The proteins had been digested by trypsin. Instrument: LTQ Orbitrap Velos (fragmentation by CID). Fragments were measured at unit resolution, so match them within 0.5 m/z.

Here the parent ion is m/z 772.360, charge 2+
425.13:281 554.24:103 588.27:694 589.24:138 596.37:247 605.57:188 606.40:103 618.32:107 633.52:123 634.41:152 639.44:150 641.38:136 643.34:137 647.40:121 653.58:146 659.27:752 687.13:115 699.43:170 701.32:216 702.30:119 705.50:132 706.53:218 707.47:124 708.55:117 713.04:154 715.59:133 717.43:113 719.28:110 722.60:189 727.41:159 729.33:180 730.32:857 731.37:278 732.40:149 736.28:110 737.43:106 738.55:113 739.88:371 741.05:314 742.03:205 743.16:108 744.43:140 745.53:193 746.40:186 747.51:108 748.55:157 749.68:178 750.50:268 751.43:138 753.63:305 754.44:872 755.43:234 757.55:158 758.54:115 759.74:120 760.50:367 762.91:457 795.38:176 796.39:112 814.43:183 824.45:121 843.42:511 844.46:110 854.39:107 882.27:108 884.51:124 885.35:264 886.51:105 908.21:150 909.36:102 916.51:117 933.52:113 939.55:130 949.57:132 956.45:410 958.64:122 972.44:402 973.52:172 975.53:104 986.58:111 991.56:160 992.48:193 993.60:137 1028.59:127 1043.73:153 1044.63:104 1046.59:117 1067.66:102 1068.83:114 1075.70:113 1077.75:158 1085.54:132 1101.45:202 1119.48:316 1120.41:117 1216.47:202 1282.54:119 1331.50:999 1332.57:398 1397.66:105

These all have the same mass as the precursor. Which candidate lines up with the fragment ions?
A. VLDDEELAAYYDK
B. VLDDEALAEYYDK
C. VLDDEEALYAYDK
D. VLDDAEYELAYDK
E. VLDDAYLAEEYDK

Answer: A

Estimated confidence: 0.99
Assignments: 588.27 y4; 659.27 y5; 730.32 y6; 843.42 y7; 972.44 y8; 1101.45 y9; 1216.47 y10; 1331.50 y11; 701.32 b6; 814.43 b7; 885.35 b8; 956.45 b9; 1119.48 b10; 1282.54 b11; 1397.66 b12; 554.24 b5-H2O; 425.13 y3 or b4-H2O; 589.24 y4 13C; 702.30 b6 13C; 731.37 y6 13C; 844.46 y7 13C; 886.51 b8 13C; 973.52 y8 13C; 1120.41 b10 13C; 1332.57 y11 13C